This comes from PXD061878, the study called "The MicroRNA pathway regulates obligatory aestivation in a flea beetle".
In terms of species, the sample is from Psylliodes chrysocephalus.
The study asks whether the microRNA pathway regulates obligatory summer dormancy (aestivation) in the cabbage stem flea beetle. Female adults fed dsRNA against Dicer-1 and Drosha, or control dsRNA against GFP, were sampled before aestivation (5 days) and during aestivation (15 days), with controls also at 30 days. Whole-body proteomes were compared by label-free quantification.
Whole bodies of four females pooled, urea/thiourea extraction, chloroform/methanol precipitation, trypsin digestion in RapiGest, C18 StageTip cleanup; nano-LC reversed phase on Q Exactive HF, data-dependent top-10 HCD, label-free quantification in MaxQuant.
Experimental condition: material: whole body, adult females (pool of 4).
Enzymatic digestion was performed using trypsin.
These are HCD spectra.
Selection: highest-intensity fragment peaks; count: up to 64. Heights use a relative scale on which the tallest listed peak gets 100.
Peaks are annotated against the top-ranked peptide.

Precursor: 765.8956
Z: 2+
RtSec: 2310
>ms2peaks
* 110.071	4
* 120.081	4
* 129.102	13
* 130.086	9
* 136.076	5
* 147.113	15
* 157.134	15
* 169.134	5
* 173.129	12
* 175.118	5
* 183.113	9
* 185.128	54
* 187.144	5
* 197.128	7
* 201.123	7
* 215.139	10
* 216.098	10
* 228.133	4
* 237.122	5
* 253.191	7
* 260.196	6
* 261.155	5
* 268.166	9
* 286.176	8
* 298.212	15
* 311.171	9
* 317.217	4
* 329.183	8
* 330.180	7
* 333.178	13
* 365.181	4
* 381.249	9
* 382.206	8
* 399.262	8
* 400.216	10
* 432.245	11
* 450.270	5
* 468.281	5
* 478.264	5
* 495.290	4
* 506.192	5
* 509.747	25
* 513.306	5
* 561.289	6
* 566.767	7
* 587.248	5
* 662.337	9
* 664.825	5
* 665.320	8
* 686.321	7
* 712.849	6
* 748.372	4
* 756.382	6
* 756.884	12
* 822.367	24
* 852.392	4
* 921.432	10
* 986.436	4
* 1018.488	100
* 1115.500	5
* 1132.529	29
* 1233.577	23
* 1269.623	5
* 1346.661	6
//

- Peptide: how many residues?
  14 residues in total.

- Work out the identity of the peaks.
  - 147.11: y1 +K
- 333.18: y3 +GE
- 432.25: y4 +V
- 561.29: y5 +E
- 662.34: y6 +T
- 822.37: y7 +C[Carbamidomethyl]
- 921.43: y8 +V
- 1018.49: y9 +P
- 509.75: y9++
- 1132.53: y10 +N
- 566.77: y10++
- 1233.58: y11 +T
- 1346.66: y12 +L
- 185.13: b2 +IA
- 298.21: b3 +L
- 399.26: b4 +T
- 513.31: b5 +N
- 129.10: y1-H2O
- 130.09: y1-NH3
- 1115.50: y10-NH3
- 664.83: y12-H2O++
- 665.32: y12-NH3++
- 381.25: b4-H2O
- 495.29: b5-H2O
- 157.13: a2
- 756.88: precursor-H2O++
- 169.13: internal PV-CO
- 187.14: internal LT-CO
- 197.13: internal PV
- 215.14: internal LT
- 216.10: internal TN
- 268.17: internal ALT-H2O
- 286.18: internal ALT
- 311.17: internal NPV
- 329.18: internal LTN
- 400.22: internal ALTN
- 587.25: internal PVC[Carbamidomethyl]TE
- 686.32: internal PVC[Carbamidomethyl]TEV

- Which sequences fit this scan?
  1) IALTNPVC[Carbamidomethyl]TEVGEK (0.99)

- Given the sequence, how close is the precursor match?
  Computed m/z 765.8952, giving +0.5 ppm error.